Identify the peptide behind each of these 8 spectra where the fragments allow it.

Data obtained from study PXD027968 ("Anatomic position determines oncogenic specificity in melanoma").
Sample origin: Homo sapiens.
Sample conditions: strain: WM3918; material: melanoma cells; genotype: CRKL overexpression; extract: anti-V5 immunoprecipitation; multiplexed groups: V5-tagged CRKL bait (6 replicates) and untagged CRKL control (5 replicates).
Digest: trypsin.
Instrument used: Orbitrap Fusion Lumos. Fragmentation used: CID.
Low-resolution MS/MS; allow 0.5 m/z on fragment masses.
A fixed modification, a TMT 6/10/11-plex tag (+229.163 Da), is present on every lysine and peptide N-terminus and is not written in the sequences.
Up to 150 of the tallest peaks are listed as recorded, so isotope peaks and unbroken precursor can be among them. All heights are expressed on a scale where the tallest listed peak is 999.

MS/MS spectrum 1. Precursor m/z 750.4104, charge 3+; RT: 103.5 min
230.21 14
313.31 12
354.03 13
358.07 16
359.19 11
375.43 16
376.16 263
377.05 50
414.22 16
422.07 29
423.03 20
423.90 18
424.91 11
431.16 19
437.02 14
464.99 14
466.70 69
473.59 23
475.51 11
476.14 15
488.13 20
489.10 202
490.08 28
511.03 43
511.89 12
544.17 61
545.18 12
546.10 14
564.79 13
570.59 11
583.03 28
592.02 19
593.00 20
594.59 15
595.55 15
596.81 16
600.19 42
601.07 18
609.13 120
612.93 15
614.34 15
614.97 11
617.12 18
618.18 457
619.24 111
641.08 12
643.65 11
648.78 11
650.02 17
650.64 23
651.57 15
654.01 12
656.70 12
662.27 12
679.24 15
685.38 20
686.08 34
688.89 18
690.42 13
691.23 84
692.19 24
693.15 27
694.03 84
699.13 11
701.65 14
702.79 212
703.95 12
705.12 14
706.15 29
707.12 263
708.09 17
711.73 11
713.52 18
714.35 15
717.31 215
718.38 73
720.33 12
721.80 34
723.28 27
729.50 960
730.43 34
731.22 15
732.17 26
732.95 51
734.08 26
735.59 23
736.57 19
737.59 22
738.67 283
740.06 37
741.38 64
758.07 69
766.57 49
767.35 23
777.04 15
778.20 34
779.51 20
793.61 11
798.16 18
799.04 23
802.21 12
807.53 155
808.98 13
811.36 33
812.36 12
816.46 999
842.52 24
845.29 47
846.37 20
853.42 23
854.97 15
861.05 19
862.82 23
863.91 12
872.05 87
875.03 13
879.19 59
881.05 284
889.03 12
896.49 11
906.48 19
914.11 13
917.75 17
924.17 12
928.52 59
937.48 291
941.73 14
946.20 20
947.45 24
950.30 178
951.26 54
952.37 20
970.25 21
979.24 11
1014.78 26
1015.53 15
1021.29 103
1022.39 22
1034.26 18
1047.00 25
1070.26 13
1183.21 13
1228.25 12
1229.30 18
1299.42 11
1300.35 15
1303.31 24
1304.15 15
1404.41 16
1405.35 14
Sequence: SQVFSTAAD(-h2o)GQTQVEIK (confidence 0.50); else SQVFSTAADGQT(-h2o)QVEIK (confidence 0.30)
Identified fragments, assuming the first:
376.16: y1
377.05: y1 isotope
473.59: y6++
489.10: y2
490.08: y2 isotope
544.17: b3
545.18: b3 isotope
600.19: y3-H2O
601.07: y3-H2O isotope
618.18: y3
619.24: y3 isotope
691.23: b4
692.19: b4 isotope
702.79: b12++
717.31: y4
718.38: y4 isotope
778.20: b5
807.53: b14-H2O++
816.46: b14++
845.29: y5
846.37: y5 isotope
853.42: y14++
872.05: b15-H2O++
879.19: b6
881.05: b15++
937.48: b16++
950.30: b7
951.26: b7 isotope
1021.29: b8
1022.39: b8 isotope

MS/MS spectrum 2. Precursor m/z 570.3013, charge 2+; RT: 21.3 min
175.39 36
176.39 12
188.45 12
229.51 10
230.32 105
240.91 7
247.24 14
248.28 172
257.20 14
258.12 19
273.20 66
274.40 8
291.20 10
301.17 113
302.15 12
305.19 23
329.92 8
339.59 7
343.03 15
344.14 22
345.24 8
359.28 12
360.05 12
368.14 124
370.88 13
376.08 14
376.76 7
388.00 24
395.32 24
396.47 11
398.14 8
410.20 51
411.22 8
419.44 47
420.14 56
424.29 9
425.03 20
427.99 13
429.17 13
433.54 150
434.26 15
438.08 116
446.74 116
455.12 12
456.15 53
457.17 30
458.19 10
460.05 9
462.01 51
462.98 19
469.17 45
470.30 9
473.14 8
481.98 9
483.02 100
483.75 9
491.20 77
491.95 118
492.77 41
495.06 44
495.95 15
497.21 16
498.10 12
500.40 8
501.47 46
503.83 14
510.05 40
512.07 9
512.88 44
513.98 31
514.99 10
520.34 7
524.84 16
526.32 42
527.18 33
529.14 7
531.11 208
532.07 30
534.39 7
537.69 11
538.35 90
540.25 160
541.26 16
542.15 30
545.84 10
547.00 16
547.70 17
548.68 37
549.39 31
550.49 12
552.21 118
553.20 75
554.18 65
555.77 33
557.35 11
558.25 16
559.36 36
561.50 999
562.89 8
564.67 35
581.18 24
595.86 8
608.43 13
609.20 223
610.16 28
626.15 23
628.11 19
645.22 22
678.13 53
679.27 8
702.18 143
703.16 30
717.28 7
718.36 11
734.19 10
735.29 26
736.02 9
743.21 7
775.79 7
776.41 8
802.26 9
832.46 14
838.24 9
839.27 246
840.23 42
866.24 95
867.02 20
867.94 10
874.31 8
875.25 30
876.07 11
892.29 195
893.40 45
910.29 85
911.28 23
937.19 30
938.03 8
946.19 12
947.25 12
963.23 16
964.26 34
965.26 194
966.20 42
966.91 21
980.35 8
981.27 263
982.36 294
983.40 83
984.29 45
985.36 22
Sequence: AHGNS(-h2o)GMVR (confidence 0.90)
Identified fragments:
301.17: b1
368.14: b6++
410.20: a2
433.54: b7++
438.08: b2
462.01: y4
462.98: y4 isotope
495.06: b3
495.95: b3 isotope
531.11: y5
532.07: y5 isotope
561.50: p-H2O++
581.18: a4
609.20: b4
610.16: b4 isotope
645.22: y6
678.13: b5
679.27: b5 isotope
702.18: y7
703.16: y7 isotope
735.29: b6
839.27: y8
840.23: y8 isotope
866.24: b7
965.26: b8
966.20: b8 isotope

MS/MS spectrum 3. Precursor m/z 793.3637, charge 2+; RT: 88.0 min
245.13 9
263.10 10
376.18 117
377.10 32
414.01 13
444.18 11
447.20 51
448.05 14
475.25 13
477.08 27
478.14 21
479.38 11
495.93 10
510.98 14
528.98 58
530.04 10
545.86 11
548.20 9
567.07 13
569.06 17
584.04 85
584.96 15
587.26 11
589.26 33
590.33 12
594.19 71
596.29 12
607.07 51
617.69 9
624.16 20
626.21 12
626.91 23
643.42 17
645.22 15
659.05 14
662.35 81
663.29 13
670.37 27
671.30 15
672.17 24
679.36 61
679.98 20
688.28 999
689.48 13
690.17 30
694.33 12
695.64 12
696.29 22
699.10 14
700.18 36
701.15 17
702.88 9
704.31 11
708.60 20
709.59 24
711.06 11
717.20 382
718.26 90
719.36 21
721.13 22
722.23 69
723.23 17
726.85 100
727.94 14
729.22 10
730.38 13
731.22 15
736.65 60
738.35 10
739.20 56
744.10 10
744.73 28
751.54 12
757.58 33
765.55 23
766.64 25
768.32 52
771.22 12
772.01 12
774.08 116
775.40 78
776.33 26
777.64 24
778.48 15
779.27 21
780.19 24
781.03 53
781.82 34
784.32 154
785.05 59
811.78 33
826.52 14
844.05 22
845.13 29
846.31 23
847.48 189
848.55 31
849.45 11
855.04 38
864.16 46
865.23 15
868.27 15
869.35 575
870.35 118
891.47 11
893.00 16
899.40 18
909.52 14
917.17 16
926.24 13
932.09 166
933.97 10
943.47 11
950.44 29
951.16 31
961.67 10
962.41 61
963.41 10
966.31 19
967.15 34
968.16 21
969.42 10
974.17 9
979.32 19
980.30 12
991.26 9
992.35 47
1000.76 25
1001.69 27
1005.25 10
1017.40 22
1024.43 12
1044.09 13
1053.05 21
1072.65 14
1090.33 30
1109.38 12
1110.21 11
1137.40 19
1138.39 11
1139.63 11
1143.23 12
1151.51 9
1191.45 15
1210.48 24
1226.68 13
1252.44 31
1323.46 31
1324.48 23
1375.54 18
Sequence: TLYDFPGNDAED (confidence 0.99)
Identified fragments:
589.26: b3-H2O
590.33: b3-H2O isotope
700.18: y7-NH3
701.15: y7-NH3 isotope
717.20: y7
718.26: y7 isotope
722.23: b4
723.23: b4 isotope
784.32: p-H2O++
864.16: y8
865.23: y8 isotope
869.35: b5
870.35: b5 isotope
1252.44: b9
1323.46: b10
1324.48: b10 isotope

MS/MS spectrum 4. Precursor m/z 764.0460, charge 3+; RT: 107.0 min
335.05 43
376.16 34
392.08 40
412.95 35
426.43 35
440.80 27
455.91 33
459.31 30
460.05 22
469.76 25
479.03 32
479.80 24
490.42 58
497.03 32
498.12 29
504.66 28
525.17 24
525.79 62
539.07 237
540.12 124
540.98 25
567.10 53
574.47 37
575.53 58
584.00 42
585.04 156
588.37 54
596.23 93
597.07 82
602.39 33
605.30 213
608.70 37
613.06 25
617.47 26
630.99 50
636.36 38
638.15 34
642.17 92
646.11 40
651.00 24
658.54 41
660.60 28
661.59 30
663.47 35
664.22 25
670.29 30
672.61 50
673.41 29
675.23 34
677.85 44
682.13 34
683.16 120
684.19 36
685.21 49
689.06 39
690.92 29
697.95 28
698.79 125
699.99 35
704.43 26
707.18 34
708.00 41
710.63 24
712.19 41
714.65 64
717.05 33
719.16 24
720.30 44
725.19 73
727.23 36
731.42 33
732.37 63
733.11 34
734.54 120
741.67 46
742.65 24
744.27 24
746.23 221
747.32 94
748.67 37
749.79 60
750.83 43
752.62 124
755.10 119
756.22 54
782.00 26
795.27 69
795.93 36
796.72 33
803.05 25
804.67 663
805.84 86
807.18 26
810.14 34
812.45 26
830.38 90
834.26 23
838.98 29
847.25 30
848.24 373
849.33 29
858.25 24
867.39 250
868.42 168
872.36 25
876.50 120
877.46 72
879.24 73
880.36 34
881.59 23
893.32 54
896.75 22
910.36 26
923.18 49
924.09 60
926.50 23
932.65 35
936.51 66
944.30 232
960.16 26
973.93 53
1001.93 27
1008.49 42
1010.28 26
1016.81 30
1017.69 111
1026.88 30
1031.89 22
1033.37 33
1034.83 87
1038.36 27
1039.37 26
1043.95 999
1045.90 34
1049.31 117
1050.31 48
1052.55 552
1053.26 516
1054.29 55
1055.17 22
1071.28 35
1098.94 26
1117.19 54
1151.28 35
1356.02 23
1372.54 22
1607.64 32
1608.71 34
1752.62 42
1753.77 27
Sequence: NVMSAFGLTDDQVSGPPSAPA (confidence 0.90)
Identified fragments:
539.07: y6
596.23: y7
683.16: y8
684.19: y8 isotope
732.37: b5
746.23: b12-H2O++ or b12-NH3++
755.10: b12++
804.67: b13++
848.24: b14++
867.39: b15-H2O++
876.50: b15++
879.24: b6
880.36: b6 isotope
910.36: y10
1043.95: b19-H2O++ or b19-NH3++
1049.31: b8
1050.31: b8 isotope
1052.55: b19++
1607.64: b13
1608.71: b13 isotope

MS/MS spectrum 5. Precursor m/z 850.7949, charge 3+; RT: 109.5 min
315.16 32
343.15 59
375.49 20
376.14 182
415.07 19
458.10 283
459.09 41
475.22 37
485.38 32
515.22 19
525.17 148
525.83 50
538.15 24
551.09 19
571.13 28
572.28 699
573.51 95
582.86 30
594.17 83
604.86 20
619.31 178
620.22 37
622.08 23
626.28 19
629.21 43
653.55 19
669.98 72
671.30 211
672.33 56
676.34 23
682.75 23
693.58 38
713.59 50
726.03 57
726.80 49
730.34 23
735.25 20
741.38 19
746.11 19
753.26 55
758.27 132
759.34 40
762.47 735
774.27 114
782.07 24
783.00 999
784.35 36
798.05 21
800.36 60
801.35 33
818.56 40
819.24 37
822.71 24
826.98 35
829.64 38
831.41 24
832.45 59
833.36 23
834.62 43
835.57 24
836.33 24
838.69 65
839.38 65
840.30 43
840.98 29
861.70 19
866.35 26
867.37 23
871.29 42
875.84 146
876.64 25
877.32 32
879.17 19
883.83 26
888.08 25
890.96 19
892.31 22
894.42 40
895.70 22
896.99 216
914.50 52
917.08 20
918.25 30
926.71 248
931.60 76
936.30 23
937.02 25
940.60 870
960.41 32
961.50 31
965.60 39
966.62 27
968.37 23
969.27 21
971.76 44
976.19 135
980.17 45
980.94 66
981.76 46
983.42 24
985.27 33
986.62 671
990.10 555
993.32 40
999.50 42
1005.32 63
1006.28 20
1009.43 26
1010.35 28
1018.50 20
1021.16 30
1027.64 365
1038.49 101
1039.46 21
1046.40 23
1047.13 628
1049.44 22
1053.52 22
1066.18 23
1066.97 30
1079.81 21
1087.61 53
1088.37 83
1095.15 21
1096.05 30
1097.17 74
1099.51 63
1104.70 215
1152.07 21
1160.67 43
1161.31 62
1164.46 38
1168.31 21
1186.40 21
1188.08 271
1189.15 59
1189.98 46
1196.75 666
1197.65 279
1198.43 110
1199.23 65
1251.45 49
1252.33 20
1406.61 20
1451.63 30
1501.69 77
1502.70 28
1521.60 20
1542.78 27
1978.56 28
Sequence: LDGNELDLSLSDLNEVPVK with a sodium ion in place of a proton (+21.982 Da) (unlocalised) (confidence 0.90)
Identified fragments:
343.15: b1
376.14: y1
458.10: b2
459.09: b2 isotope
475.22: y2
515.22: b3
572.28: y3
594.17: b9++
629.21: b4
671.30: y4
672.33: y4 isotope
682.75: y10++
758.27: b5
759.34: b5 isotope
762.47: b12++
774.27: y12-H2O++ or y12-NH3++
783.00: y12++
800.36: y5
801.35: y5 isotope
871.29: b6
875.84: b14++
896.99: y14++
914.50: y6
940.60: b15++
968.37: b7-H2O
986.62: b7
990.10: b16++
1018.50: y16++
1027.64: y7
1047.13: y17++
1088.37: b18++
1099.51: b8
1104.70: y18++
1164.46: y8
1186.40: b9
1251.45: y9
1252.33: y9 isotope
1451.63: y11

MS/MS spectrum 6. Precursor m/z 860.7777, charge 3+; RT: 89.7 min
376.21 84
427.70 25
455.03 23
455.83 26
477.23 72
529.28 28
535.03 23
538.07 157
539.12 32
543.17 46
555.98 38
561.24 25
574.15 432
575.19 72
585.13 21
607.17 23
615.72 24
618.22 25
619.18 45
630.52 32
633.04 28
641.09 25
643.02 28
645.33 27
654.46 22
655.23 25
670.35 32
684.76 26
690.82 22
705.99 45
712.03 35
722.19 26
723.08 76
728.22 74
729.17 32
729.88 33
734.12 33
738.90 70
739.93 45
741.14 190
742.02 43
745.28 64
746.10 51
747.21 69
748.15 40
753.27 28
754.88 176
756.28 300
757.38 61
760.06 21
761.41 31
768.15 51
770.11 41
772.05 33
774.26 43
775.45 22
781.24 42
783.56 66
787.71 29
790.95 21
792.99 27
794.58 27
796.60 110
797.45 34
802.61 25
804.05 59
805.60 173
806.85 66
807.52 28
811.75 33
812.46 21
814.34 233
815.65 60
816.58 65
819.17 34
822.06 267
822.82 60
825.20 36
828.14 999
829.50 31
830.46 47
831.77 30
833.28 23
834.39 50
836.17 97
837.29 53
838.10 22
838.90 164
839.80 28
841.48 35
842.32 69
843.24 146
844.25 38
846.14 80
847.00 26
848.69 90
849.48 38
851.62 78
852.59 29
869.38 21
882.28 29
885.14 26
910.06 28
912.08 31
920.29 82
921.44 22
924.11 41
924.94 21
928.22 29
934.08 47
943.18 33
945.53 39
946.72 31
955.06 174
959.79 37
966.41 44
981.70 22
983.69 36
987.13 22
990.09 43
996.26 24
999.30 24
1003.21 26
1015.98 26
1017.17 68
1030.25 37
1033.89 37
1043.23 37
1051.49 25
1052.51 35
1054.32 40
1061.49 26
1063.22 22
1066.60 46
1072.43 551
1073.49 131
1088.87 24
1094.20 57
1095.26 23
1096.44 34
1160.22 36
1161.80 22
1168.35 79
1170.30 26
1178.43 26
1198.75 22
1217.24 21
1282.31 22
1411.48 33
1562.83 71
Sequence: QEQINTEPLEDTVLS(ph)PTK (confidence 0.99)
Identified fragments:
376.21: y1
574.15: y3
575.19: y3 isotope
728.22: b4
729.17: b4 isotope
741.14: y4
742.02: y4 isotope
754.88: y11++ or b11-H2O++
756.28: y5-H3PO4
757.38: y5-H3PO4 isotope
814.34: b12++ or a5
828.14: p-H3PO4+++
836.17: y5-H2O
842.32: b5
920.29: b14++
955.06: b15-H3PO4++
1072.43: b7
1073.49: b7 isotope

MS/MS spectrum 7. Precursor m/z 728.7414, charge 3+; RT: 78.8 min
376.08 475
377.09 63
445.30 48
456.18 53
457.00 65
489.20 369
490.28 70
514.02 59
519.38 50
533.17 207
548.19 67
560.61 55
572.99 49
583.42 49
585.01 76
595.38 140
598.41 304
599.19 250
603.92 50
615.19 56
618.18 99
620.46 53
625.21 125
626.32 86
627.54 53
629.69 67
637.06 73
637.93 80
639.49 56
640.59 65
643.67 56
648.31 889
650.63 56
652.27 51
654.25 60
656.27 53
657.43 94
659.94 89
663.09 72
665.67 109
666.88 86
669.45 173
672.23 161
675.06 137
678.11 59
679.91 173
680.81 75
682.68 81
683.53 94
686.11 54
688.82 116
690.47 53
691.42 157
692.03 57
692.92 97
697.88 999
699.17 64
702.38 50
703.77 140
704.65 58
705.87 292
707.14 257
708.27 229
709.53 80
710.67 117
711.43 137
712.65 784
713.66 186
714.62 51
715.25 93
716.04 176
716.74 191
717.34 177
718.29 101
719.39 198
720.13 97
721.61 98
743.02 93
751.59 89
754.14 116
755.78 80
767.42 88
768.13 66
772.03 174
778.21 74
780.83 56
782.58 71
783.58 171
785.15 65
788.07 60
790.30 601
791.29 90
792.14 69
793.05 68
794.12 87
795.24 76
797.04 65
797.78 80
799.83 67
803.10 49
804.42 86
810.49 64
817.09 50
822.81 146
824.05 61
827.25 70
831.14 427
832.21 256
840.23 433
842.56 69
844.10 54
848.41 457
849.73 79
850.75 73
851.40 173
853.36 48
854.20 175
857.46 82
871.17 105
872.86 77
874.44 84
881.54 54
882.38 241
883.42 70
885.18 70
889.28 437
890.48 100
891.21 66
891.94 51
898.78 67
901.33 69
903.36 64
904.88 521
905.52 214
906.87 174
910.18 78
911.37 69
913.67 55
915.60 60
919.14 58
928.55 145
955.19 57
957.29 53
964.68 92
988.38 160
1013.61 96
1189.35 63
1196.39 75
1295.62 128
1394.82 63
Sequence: IGGPATQGPGMVVGDELK (confidence 0.99)
Identified fragments:
376.08: y1
377.09: y1 isotope
489.20: y2
490.28: y2 isotope
533.17: b10++
598.41: b11++
618.18: y3
625.21: b5
648.31: b12++
665.67: y11++
697.88: b13++
715.25: y4-H2O
790.30: y5
791.29: y5 isotope
848.41: b16++
854.20: b7
889.28: y6
890.48: y6 isotope
904.88: b17++
988.38: y7
1196.39: b11
1295.62: b12

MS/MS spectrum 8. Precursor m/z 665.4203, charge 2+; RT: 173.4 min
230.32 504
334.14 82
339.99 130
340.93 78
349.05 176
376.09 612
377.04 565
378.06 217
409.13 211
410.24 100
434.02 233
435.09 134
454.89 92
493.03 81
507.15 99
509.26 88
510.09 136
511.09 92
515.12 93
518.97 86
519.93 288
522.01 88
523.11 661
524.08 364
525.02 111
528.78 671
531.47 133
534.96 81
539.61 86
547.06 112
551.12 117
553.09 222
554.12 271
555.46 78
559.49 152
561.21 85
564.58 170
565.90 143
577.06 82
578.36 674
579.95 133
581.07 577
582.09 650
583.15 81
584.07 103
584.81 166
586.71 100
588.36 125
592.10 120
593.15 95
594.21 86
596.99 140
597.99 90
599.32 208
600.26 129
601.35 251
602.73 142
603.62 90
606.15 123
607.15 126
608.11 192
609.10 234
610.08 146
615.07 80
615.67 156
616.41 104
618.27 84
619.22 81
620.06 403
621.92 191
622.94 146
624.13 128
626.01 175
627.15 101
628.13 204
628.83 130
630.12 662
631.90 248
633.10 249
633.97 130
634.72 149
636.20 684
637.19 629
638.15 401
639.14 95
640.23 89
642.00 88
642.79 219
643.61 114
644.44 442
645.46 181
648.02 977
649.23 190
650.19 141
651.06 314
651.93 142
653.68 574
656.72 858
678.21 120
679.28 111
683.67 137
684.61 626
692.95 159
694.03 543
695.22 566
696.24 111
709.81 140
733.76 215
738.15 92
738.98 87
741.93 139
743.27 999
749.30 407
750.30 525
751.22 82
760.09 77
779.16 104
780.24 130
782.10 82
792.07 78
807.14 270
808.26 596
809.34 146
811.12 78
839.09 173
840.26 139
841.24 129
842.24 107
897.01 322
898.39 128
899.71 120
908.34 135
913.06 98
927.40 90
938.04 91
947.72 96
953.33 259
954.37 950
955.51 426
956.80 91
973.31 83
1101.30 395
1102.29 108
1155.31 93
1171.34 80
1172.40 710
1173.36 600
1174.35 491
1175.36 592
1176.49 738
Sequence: FGFILFK (confidence 0.95)
Identified fragments:
349.05: a1
376.09: y1
434.02: b2
523.11: y2
553.09: a3
581.07: b3
636.20: y3
749.30: y4
953.33: y6
954.37: b6
955.51: b6 isotope